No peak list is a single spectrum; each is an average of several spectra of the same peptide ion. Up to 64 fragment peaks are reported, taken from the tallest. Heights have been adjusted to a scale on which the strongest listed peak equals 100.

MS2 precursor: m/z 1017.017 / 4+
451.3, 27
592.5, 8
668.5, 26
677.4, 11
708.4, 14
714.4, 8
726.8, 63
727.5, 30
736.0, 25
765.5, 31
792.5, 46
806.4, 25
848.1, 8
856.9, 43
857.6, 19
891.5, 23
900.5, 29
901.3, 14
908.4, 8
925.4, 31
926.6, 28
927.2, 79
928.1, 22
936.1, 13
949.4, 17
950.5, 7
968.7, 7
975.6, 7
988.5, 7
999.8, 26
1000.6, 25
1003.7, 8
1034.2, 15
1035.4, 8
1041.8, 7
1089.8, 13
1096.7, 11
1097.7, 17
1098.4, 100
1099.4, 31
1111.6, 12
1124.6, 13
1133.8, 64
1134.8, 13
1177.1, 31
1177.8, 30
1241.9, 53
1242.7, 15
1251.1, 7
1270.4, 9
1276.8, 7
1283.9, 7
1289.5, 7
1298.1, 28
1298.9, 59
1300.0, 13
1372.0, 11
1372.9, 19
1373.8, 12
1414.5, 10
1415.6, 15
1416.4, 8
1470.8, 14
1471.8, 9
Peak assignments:
451.3	y1
708.4	y3
765.5	y4
792.5	b12++ or a5
856.9	b13++
908.4	y5-NH3
925.4	y5
927.2	b15-H2O++
936.1	b15++ or y13++
949.4	b6
950.5	b6 isotope
999.8	b16++
1034.2	y15++
1096.7	b7
1098.4	y16++ or b18++
1111.6	y6
1124.6	y17-H2O++
1133.8	y17++
1177.1	y18++
1241.9	y19++
1298.1	y20++
1470.8	b11
1471.8	b11 isotope
Plausible peptides:
1) [+304.2054]-EIGESEFSSTVLESAQPVLVEFVATWC[+57.0215]GPC[+57.0215]K[+304.2054] (99%)
Formula: C167[13C]14H282N42[15N]2O57S2
Monoisotopic mass: 4064.0372 Da

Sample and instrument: Organism(s): Arabidopsis thaliana. These are CID spectra. MS2 resolution: low (0.5 m/z tolerance).